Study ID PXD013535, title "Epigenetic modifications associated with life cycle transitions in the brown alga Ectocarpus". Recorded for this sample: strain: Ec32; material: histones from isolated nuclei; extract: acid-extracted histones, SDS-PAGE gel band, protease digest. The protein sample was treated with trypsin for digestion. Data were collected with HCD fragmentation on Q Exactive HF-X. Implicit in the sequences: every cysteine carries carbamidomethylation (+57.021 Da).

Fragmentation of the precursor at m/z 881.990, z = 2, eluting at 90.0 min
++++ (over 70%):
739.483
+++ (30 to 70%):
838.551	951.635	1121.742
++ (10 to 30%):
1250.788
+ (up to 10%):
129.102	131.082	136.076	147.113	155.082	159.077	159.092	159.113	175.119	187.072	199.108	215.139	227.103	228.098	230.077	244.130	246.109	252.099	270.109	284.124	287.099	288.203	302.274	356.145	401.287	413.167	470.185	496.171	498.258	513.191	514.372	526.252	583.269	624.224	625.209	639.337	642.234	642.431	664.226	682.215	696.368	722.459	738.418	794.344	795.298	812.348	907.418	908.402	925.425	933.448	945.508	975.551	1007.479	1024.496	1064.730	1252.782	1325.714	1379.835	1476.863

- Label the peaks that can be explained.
  175.119 -> y1, 288.203 -> y2, 401.287 -> y3, 514.372 -> y4, 642.431 -> y6, 739.483 -> y7, 838.551 -> y8, 951.635 -> y9, 1064.730 -> y10, 1121.742 -> y11, 1250.788 -> y12, 1379.835 -> y13, 230.077 -> b2, 287.099 -> b3, 513.191 -> b5, 642.234 -> b6, 812.348 -> b8, 925.425 -> b9, 1024.496 -> b10, 722.459 -> y7-NH3, 496.171 -> b5-NH3, 624.224 -> b6-H2O, 625.209 -> b6-NH3, 907.418 -> b9-H2O, 908.402 -> b9-NH3, 155.082 -> internal GP, 159.077 -> internal EG-CO, 187.072 -> internal EG, 199.108 -> internal PE-CO, 227.103 -> internal PE, 270.109 -> internal DGP, 284.124 -> internal GPE, 356.145 -> internal PEE, 413.167 -> internal GPEE, 526.252 -> internal PEEGL, 639.337 -> internal PEEGLL

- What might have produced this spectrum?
  NDGPEEGLLVPGALILR
Chance of being right: 99%